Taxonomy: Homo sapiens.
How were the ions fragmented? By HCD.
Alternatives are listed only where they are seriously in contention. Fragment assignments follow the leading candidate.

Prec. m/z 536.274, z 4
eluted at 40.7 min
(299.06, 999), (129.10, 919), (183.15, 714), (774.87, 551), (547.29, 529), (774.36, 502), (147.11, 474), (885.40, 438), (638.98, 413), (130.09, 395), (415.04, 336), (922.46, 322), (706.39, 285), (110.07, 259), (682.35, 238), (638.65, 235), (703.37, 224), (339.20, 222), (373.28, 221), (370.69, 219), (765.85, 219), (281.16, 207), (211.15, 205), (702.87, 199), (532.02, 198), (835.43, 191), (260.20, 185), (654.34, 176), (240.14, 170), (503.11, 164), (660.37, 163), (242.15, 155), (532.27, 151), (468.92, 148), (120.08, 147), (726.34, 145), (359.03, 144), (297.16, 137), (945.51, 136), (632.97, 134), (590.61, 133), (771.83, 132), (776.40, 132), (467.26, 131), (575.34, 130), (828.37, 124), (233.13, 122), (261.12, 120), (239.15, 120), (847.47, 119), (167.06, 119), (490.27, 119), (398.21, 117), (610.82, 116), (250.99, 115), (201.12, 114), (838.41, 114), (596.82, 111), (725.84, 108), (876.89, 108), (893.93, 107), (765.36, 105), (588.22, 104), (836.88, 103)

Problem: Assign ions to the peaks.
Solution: {"y1": 147.11, "y2": 260.20, "y3": 373.28, "y5": 575.34, "y6": 706.39, "y7": 835.43, "y8": 922.46, "y12++": 725.84, "y13++": 774.36, "y14++": 838.41, "y17+++": 682.35, "b2": 211.15, "b3": 339.20, "b4": 467.26, "b10++": 610.82, "b11++": 654.34, "b15++": 885.40, "b15+++": 590.61, "y1-H2O": 129.10, "y1-NH3": 130.09, "y13-H2O++": 765.36, "y13-NH3++": 765.85, "y15-NH3++": 893.93, "b15-NH3++": 876.89, "a2": 183.15, "precursor-NH3++++": 532.02, "internal PY-CO": 233.13, "internal LQ": 242.15, "internal PY": 261.12, "imm. H": 110.07, "precursor-NH3++++ M+1": 532.27, "y12++ M+1": 726.34, "y13++ M+1": 774.87}

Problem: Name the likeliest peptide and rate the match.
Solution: PLQQKPYNNHSEMSDLLK (0.99)

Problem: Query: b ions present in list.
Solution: b2, b3, b4, b10, b11 and b15.

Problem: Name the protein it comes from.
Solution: m7GpppN-mRNA hydrolase (DCP2, Q8IU60), residues 295 to 312.